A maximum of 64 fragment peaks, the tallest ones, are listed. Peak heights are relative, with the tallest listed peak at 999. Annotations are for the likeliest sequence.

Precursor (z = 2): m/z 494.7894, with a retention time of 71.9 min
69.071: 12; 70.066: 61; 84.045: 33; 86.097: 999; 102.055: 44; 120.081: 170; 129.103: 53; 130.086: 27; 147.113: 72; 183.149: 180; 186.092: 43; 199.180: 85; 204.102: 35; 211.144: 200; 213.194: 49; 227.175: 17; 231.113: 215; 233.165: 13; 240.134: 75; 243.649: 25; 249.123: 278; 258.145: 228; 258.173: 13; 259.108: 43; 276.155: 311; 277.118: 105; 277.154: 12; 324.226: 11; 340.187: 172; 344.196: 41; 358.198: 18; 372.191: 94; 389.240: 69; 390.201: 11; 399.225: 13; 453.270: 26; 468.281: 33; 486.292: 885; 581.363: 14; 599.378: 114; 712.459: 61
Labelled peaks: 147.113 -> y1 +K, 276.155 -> y2 +E, 389.240 -> y3 +I, 486.292 -> y4 +P, 243.649 -> y4^2, 599.378 -> y5 +I, 712.459 -> y6 +L, 277.118 -> b2 +EF, 390.201 -> b3 +L, 129.103 -> y1-H2O, 130.086 -> y1-NH3, 258.145 -> y2-H2O, 468.281 -> y4-H2O, 581.363 -> y5-H2O, 259.108 -> b2-H2O, 372.191 -> b3-H2O, 102.055 -> a1, 249.123 -> a2, 183.149 -> int. IP-CO, 199.180 -> int. LI-CO, 211.144 -> int. IP, 227.175 -> int. LI, 324.226 -> int. LIP, 340.187 -> int. PIE, 453.270 -> int. IPIE, 70.066 -> imm(P), 84.045 -> imm(E-H2O), 86.097 -> imm(L/I), 120.081 -> imm(F)
Best hit: EFLIPIEK
ID confidence: 0.99
Modifications: none
Monoisotopic mass: 987.5641 Da
Error: +0.2 ppm
Bonds covered: 6 of 7
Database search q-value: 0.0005
Protein: SHSP domain-containing protein (DPMN_013538, A0A9D4S2L9)
Position in protein: 165-172
Residues the ladder does not order: E1-F2

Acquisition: Organism: Dreissena polymorpha. The enzyme used for digestion was trypsin. Instrument for these spectra: Q Exactive HF.